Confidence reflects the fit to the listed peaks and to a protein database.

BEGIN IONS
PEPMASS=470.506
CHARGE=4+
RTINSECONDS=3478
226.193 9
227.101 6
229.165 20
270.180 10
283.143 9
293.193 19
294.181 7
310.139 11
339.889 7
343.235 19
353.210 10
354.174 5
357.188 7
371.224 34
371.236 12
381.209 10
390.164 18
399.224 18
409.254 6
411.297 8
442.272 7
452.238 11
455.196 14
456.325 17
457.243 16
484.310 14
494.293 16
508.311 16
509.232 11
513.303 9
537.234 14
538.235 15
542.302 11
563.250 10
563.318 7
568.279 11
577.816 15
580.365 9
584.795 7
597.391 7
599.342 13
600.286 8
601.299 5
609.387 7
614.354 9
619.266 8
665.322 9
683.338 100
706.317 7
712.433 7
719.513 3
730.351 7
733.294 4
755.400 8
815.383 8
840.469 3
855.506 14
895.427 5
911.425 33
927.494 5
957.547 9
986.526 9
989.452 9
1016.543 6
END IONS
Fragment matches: 294.18 -> y_2; 457.24 -> y_3; 683.34 -> y_5; 911.43 -> y_7; 371.22 -> b_3; 484.31 -> b_4; 597.39 -> b_5; 712.43 -> b_6; 840.47 -> b_8; 568.28 -> y_4-H2O; 665.32 -> y_5-H2O; 353.21 -> b_3-H2O; 580.37 -> b_5-NH3; 343.24 -> a_3; 390.16 -> PEY internal; 455.20 -> PMPE internal; 537.23 -> PEYF internal
Sequence: IKELLDAGKPMPEYFK [99%]
Modified residues: none
Calculated mass: 1877.9961 Da
Intensity explained: 42%
Backbone bonds with an ion: 9 of 15
From protein: Fumarate hydratase class I (SAMN05444388_10878, A0A1M5RAY2)
Protein positions: 396-411
Taxon: Flavobacterium johnsoniae
Neutral mass: 1877.995 Da
Order not shown by the fragments: I1-E3, A7-G8, P10-M11, P12-E13, F15-K16

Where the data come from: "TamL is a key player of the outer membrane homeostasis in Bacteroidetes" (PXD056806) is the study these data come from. The sample analysed here came from Flavobacterium johnsoniae. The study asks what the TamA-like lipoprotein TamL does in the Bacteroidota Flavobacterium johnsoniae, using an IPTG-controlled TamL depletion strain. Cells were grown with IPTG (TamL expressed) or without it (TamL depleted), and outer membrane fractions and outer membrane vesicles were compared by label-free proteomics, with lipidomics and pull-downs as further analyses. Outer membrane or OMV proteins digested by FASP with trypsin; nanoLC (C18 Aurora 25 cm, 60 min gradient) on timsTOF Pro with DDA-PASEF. Protease used: trypsin. Spectra were acquired on timsTOF Pro.